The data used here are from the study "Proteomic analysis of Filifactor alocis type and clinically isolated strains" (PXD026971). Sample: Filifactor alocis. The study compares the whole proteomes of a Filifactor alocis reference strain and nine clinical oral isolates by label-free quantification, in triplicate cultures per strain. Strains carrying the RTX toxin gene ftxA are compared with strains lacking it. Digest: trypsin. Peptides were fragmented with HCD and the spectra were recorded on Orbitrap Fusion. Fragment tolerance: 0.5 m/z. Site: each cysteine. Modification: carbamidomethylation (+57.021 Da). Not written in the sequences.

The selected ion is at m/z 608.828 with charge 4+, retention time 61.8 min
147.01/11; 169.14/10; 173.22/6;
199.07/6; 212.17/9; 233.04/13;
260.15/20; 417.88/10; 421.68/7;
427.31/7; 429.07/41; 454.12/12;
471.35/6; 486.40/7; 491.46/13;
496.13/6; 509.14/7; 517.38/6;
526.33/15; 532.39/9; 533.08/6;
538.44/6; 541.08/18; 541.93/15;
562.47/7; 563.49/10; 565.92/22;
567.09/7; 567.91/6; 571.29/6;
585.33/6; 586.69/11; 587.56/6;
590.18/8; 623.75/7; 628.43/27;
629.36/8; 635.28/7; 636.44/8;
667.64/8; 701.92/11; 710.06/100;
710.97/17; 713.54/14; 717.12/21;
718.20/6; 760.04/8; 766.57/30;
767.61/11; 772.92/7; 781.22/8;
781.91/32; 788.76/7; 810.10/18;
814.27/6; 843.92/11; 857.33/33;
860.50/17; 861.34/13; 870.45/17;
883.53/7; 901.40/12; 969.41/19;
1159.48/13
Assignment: MKPNLETSIYARPVDAEGTVLK
Posterior probability: 0.99
Calculated monoisotopic mass: 2431.2781 Da
Bond coverage: 8 of 21
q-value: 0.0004
From protein: Modulator of DNA gyrase family protein (HMPREF0389_01309, D6GT71)
Position in protein: 279-300
Observed mass: 2431.283 Da
Order taken from the database: M1-N4, L5-E6, A11-E17, G18-L21
Assigned peaks:
147.01/11 y1+; 169.14/10 none; 173.22/6 none;
199.07/6 none; 212.17/9 none; 233.04/13 none;
260.15/20 y2+ or b2+; 417.88/10 none; 421.68/7 none;
427.31/7 none; 429.07/41 none; 454.12/12 b4-NH3+;
471.35/6 b4+; 486.40/7 none; 491.46/13 none;
496.13/6 none; 509.14/7 none; 517.38/6 y5+;
526.33/15 none; 532.39/9 none; 533.08/6 none;
538.44/6 none; 541.08/18 none; 541.93/15 none;
562.47/7 none; 563.49/10 none; 565.92/22 none;
567.09/7 none; 567.91/6 none; 571.29/6 none;
585.33/6 none; 586.69/11 none; 587.56/6 none;
590.18/8 none; 623.75/7 none; 628.43/27 y12++;
629.36/8 none; 635.28/7 none; 636.44/8 none;
667.64/8 none; 701.92/11 none; 710.06/100 y13++;
710.97/17 none; 713.54/14 none; 717.12/21 none;
718.20/6 none; 760.04/8 none; 766.57/30 y14++;
767.61/11 none; 772.92/7 none; 781.22/8 none;
781.91/32 none; 788.76/7 none; 810.10/18 y15++;
814.27/6 none; 843.92/11 none; 857.33/33 none;
860.50/17 y16++; 861.34/13 none; 870.45/17 none;
883.53/7 none; 901.40/12 b8+; 969.41/19 none;
1159.48/13 b10-H2O+